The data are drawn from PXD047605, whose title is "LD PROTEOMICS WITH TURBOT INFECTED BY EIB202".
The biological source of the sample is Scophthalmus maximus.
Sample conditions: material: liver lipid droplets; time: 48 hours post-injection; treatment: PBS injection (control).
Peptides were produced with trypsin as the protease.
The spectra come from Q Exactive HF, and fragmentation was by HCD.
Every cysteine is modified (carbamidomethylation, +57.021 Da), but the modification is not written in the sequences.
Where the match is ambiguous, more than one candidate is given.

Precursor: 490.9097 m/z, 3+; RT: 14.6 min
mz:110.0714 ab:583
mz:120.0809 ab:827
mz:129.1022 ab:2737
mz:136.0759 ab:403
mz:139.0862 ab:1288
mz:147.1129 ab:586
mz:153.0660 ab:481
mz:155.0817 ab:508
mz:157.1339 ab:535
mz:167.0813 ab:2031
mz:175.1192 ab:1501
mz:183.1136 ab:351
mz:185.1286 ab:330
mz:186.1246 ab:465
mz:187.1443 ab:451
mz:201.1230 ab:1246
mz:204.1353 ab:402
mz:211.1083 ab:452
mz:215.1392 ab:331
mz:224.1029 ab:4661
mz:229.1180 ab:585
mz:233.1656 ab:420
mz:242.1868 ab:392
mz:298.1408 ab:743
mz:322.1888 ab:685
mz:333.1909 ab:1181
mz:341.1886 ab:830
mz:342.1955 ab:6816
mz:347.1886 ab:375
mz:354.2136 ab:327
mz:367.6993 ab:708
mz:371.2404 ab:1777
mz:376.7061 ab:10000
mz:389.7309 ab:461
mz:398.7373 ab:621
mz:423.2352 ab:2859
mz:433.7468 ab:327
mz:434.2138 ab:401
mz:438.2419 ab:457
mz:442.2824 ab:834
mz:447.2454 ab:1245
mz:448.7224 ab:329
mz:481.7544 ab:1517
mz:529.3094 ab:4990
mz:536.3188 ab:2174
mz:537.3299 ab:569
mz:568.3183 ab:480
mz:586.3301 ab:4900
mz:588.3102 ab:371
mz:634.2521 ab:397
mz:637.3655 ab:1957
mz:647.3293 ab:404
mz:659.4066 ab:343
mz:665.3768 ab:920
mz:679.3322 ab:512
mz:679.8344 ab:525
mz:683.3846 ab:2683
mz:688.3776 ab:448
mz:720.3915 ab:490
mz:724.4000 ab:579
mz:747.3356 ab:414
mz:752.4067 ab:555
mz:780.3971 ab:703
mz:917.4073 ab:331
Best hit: IKNEM[Oxidation]DSTLTFR
Probability correct: 0.90
Modifications: oxidation on M5
Calculated monoisotopic mass: 1469.7184 Da
Error: -7.6 ppm
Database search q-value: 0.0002
Measured neutral mass: 1469.707 Da
Residues the ladder does not order: N3-D6
Fragment assignments:
mz:110.0714 ab:583 [?]
mz:120.0809 ab:827 [immonium F]
mz:129.1022 ab:2737 [?]
mz:136.0759 ab:403 [?]
mz:139.0862 ab:1288 [?]
mz:147.1129 ab:586 [?]
mz:153.0660 ab:481 [?]
mz:155.0817 ab:508 [?]
mz:157.1339 ab:535 [?]
mz:167.0813 ab:2031 [?]
mz:175.1192 ab:1501 [y1]
mz:183.1136 ab:351 [?]
mz:185.1286 ab:330 [?]
mz:186.1246 ab:465 [?]
mz:187.1443 ab:451 [?]
mz:201.1230 ab:1246 [?]
mz:204.1353 ab:402 [?]
mz:211.1083 ab:452 [?]
mz:215.1392 ab:331 [?]
mz:224.1029 ab:4661 [?]
mz:229.1180 ab:585 [?]
mz:233.1656 ab:420 [?]
mz:242.1868 ab:392 [b2]
mz:298.1408 ab:743 [?]
mz:322.1888 ab:685 [y2]
mz:333.1909 ab:1181 [?]
mz:341.1886 ab:830 [?]
mz:342.1955 ab:6816 [?]
mz:347.1886 ab:375 [?]
mz:354.2136 ab:327 [?]
mz:367.6993 ab:708 [?]
mz:371.2404 ab:1777 [?]
mz:376.7061 ab:10000 [?]
mz:389.7309 ab:461 [?]
mz:398.7373 ab:621 [?]
mz:423.2352 ab:2859 [y3]
mz:433.7468 ab:327 [?]
mz:434.2138 ab:401 [?]
mz:438.2419 ab:457 [?]
mz:442.2824 ab:834 [?]
mz:447.2454 ab:1245 [?]
mz:448.7224 ab:329 [?]
mz:481.7544 ab:1517 [?]
mz:529.3094 ab:4990 [?]
mz:536.3188 ab:2174 [y4]
mz:537.3299 ab:569 [?]
mz:568.3183 ab:480 [?]
mz:586.3301 ab:4900 [?]
mz:588.3102 ab:371 [?]
mz:634.2521 ab:397 [?]
mz:637.3655 ab:1957 [y5]
mz:647.3293 ab:404 [y11-CH4SO 2+]
mz:659.4066 ab:343 [?]
mz:665.3768 ab:920 [?]
mz:679.3322 ab:512 [y11 2+]
mz:679.8344 ab:525 [y11 2+ iso1]
mz:683.3846 ab:2683 [?]
mz:688.3776 ab:448 [?]
mz:720.3915 ab:490 [?]
mz:724.4000 ab:579 [y6]
mz:747.3356 ab:414 [b6]
mz:752.4067 ab:555 [?]
mz:780.3971 ab:703 [?]
mz:917.4073 ab:331 [b8-H2O]